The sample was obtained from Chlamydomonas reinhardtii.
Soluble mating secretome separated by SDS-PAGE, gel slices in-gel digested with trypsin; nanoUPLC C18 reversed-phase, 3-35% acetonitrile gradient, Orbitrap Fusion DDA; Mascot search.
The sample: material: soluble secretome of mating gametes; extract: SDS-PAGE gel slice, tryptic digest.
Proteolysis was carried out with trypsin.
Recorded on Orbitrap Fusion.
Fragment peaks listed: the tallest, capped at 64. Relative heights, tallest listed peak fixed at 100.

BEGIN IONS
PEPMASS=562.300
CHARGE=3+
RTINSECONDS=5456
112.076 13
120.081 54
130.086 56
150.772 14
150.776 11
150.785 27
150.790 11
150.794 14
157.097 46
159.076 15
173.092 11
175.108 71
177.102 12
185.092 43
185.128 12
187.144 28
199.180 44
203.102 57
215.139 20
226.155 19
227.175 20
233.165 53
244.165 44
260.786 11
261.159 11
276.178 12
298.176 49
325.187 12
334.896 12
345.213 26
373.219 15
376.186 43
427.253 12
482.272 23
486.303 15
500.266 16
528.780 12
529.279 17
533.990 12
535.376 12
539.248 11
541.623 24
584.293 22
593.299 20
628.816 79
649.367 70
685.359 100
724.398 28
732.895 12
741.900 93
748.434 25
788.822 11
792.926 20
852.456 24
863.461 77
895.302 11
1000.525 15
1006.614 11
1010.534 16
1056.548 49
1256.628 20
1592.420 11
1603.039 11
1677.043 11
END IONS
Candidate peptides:
  TTLLAEGFQEIHTPK (0.98)
PTMs: none; Theoretical neutral mass: 1683.8832 Da; Intensity explained: 59%; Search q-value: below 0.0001; Source protein: aspartate--tRNA ligase (CHLRE_06g279150v5, A8J1X8); Taxon: Chlamydomonas reinhardtii; Observed mass: 1683.878 Da; Order not fixed by the main ion series: E10-I11, P14-K15
Identified fragments: Imm-F at 120.081, y1-NH3 at 130.086, a2 at 175.108, b2-H2O at 185.092, internal-LA at 185.128, internal-TL-CO at 187.144, internal-LL-CO at 199.180, b2 at 203.102, internal-TL at 215.139, y2-H2O at 226.155, internal-LL at 227.175, y2 at 244.165, b3-H2O at 298.176, y3 at 345.213, internal-LLAE at 427.253, y4 at 482.272, y8++ at 500.266, y9++ at 528.780, y10-H2O++ at 584.293, y10++ at 593.299, y11++ at 628.816, y12++ at 685.359, y6 at 724.398, y13-H2O++ at 732.895, y13++ at 741.900, y7 at 852.456, y9 at 1056.548, y11 at 1256.628